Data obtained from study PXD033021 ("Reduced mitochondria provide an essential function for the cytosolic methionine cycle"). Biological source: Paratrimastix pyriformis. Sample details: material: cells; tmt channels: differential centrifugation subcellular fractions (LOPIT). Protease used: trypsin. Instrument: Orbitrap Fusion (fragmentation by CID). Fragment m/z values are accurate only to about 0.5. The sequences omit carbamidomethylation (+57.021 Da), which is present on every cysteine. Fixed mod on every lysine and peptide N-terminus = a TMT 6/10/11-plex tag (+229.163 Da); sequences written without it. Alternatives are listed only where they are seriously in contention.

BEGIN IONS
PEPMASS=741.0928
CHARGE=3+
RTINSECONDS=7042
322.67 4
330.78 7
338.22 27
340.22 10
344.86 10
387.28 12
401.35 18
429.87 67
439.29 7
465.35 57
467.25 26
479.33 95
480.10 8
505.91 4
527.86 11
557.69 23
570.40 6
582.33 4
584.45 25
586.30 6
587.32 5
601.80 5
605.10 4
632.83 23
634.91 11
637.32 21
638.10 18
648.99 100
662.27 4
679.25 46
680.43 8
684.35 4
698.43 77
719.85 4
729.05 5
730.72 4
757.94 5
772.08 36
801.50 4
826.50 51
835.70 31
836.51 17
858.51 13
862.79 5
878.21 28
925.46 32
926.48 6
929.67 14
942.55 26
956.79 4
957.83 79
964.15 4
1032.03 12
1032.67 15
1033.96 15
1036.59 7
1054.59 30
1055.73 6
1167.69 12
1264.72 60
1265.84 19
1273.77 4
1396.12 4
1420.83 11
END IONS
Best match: KTIGVPLEVFPN(+0.98)EYR
Confidence: high, 98%
Chemical formula: C98[13C]8H167N21[15N]2O28; Error: +0.3 ppm; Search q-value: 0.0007; Protein: NAD(P) transhydrogenase, mitochondrial (PAPYR_8461, B0F474); Observed mass: 2220.257 Da; Residues whose order the peaks leave open: K1-T2, P6-E8, Y14-R15
Annotated peaks:
mz,ion
338.22,y2
340.22,y5²⁺
344.86,b2²⁺
401.35,b3²⁺
429.87,b4²⁺
467.25,y3
479.33,b5²⁺
527.86,y8²⁺ or b6²⁺
582.33,y4
584.45,y9²⁺ or b7²⁺
632.83,y10²⁺
648.99,b8²⁺
662.27,y5-NH3
679.25,y5
680.43,y5 iso1
698.43,b9²⁺
772.08,b10²⁺
801.50,b3
826.50,y6
858.51,b4
878.21,b12²⁺
925.46,y7
926.48,y7 iso1
929.67,a5
942.55,b13²⁺
957.83,b5
1054.59,y8 or b6
1167.69,y9 or b7
1264.72,y10
1265.84,y10 iso1
1396.12,b9
1420.83,y12